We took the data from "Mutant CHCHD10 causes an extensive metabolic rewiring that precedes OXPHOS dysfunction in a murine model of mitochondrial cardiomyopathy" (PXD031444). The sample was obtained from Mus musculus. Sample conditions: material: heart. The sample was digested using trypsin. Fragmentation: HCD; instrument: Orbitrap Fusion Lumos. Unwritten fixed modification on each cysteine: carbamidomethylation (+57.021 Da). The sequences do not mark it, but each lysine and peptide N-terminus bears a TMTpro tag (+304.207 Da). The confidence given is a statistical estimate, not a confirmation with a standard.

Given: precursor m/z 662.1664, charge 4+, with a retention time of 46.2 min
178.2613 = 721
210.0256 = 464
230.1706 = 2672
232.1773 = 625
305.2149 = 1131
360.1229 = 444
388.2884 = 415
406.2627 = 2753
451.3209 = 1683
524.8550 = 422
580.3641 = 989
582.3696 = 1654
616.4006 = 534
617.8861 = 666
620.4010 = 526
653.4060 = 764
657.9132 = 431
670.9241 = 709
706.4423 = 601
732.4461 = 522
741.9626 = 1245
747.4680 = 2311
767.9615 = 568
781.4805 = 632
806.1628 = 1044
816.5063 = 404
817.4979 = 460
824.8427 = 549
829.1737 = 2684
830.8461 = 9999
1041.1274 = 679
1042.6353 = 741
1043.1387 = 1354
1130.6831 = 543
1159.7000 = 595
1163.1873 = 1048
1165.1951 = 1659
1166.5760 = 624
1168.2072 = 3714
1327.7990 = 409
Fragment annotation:
451.3209 y1 +K
580.3641 y2 +E
620.4010 y6^2+
670.9241 y7^2+ +T
706.4423 y8^2+ +A
741.9626 y9^2+ +A
747.4680 y13^3+
406.2627 b1 +T
616.4006 b3 +PI
524.8550 b4^2+ +K
582.3696 b5^2+ +D
617.8861 b6^2+ +A
653.4060 b7^2+ +A
732.4461 b9^2+ +TG
767.9615 b10^2+ +A
817.4979 b11^2+ +V
657.9132 prec-17^4+
305.2149 tag ion
Peptide: TPIKDAATGAVKEK
Confidence: confident, 99%
Modifications: only the fixed ones | Calculated mass: 2644.6270 Da | Precursor error: +3.6 ppm | Share of listed intensity explained: 36% | Bonds covered: 12 of 13 | Precursor neutral mass: 2644.636 Da